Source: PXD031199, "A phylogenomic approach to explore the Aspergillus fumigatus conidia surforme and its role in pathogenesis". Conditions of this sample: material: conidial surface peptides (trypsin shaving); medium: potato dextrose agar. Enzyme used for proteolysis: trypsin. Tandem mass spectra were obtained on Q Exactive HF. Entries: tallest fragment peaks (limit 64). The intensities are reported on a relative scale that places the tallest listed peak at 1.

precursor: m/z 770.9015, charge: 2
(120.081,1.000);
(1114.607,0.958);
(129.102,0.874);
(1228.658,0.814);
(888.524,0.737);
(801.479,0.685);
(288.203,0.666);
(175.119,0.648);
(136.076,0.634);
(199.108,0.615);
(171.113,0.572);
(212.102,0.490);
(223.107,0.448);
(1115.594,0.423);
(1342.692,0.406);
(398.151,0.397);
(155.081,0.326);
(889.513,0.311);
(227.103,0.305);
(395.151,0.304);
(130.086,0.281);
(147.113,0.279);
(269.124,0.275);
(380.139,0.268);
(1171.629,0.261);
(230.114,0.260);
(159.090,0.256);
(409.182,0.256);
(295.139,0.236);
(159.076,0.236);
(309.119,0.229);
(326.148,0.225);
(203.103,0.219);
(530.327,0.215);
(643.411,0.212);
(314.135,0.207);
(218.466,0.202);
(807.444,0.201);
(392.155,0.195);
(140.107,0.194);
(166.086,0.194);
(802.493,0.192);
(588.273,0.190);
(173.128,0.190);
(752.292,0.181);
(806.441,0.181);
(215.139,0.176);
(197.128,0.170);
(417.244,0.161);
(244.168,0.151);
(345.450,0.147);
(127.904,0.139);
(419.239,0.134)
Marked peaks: 175.12: y1, 288.20: y2, 417.24: y3, 530.33: y4, 643.41: y5, 801.48: y7, 1114.61: y10, 1171.63: y11, 1228.66: y12, 1342.69: y13, 199.11: b2, 295.14: b3-H2O, 409.18: b5-H2O, 171.11: a2, 155.08: internal GP, 159.08: internal GT, 197.13: internal TI-H2O, 212.10: internal PN, 215.14: internal TI, 227.10: internal PE, 269.12: internal PNG, 314.14: internal PES, 326.15: internal PNGG
Best hit: TPNGGPESGTILELR
Conf.: very high, 99%
Matched intensity: 49% | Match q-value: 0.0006 | Neutral mass: 1539.788 Da | Order taken from the database: T1-P2, P6-S8, G9-T10